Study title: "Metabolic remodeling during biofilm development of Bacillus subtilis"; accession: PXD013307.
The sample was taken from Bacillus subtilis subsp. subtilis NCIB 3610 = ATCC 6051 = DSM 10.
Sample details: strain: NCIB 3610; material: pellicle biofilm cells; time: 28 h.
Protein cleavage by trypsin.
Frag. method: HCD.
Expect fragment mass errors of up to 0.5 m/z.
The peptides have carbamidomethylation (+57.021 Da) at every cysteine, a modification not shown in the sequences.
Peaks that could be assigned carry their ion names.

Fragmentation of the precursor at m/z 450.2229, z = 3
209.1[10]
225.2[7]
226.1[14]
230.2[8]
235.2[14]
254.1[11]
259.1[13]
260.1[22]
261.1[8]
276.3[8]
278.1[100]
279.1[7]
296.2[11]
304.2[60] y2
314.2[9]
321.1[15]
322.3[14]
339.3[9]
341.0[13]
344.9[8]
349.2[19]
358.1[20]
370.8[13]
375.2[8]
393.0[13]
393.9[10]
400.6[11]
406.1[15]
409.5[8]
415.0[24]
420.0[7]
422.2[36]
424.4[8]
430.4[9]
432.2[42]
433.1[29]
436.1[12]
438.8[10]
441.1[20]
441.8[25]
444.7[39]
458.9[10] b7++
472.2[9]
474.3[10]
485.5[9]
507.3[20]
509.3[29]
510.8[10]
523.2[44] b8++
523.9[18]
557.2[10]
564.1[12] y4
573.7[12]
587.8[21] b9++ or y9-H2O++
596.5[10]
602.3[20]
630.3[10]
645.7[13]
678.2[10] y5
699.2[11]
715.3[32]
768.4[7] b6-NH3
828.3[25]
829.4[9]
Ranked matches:
#1 RRPNFNMEER (confidence 99%)
Mods: none
Molecular formula: C55H89N21O17S
Precursor mass error: +0.2 ppm
Cleavages seen: 4 of 9
Protein match: Fructose-1,6-bisphosphatase class 3 (fbp, Q45597)
Taxon: Bacillus subtilis
Precursor neutral mass: 1347.647 Da